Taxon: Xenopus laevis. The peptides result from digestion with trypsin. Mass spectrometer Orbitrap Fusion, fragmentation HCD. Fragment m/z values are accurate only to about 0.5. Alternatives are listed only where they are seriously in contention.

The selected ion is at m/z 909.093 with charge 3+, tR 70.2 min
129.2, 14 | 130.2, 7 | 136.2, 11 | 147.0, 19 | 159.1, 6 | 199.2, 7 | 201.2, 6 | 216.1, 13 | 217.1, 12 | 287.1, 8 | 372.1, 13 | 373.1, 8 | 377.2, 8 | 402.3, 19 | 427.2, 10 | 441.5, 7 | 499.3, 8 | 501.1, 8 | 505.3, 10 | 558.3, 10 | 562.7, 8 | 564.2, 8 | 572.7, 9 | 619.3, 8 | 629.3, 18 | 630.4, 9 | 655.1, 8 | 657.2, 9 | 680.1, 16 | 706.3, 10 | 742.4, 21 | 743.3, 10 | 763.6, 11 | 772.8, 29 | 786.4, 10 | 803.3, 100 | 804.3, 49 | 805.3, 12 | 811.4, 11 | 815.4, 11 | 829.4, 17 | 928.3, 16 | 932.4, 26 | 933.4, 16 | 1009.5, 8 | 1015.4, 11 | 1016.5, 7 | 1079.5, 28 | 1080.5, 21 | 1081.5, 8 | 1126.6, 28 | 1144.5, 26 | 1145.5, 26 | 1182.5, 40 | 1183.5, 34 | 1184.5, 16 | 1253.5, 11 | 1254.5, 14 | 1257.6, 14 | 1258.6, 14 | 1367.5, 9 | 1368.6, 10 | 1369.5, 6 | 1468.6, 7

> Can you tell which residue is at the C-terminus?
K, lysine.

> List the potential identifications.
AYHEQLSVSEITNACFEPSNQMVK
Posterior probability: 99%

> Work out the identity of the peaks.
129.2,y1-18
136.2,Y immonium
147.0,y1
372.1,b3
377.2,y3
402.3,y7^2
501.1,b4
505.3,y4
572.7,b10^2
619.3,y5
629.3,b5
630.4,b5 isotope
680.1,b12^2
706.3,y6
742.4,b6
743.3,b6 isotope
763.6,b14-18^2
772.8,b14^2
786.4,y7-17
803.3,y7
804.3,y7 isotope
811.4,b7-18
829.4,b7
928.3,b8
932.4,y8
933.4,y8 isotope
1015.4,b9
1016.5,b9 isotope
1079.5,y9
1080.5,y9 isotope
1144.5,b10
1182.5,y10
1183.5,y10 isotope
1253.5,y11
1257.6,b11
1367.5,y12
1368.6,y12 isotope
1468.6,y13

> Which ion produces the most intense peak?
That peak, m/z 803.3, is y7: the last 7 residues (PSNQMVK), charge 1+.